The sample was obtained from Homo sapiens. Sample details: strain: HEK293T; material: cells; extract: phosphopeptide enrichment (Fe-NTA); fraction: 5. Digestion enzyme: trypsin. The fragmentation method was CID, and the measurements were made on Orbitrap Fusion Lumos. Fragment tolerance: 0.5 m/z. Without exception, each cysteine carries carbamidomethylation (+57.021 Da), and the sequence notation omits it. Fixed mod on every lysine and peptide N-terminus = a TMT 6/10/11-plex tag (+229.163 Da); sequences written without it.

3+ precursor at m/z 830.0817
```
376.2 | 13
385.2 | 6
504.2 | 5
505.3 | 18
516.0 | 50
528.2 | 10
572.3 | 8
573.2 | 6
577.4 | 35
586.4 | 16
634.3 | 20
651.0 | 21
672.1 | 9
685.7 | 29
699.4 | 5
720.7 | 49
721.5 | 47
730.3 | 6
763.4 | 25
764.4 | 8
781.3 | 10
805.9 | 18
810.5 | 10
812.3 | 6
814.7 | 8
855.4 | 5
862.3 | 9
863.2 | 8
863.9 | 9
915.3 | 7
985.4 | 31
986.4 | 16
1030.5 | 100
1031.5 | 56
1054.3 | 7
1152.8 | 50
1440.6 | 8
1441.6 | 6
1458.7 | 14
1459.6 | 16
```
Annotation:
376.2 y1
505.3 y2
634.3 y3
763.4 y4
862.3 y5
1030.5 y7
516.0 y7++
985.4 b7
651.0 b10++
1458.7 b12
730.3 b12++
863.9 b15++
915.3 y6-H2O
699.4 b5-H3PO4
1054.3 b8-H2O
577.4 b9-H2O++
1440.6 b12-H2O
720.7 b12-H2O++
814.7 b15-H3PO4++
764.4 y4 iso1
986.4 b7 iso1
1031.5 y7 iso1
1441.6 b12-H2O iso1
1459.6 b12 iso1
Peptide call: TSS(ph)VLGMSVESAPAVEEEK (about even, 45%) or TS(ph)SVLGMSVESAPAVEEEK (about even, 40%) or T(ph)SSVLGMSVESAPAVEEEK (less likely, 10%)
From protein: TP53-binding protein 1 (TP53BP1, Q12888)
Location: 117-135
Taxon: Homo sapiens
Measured neutral mass: 2487.223 Da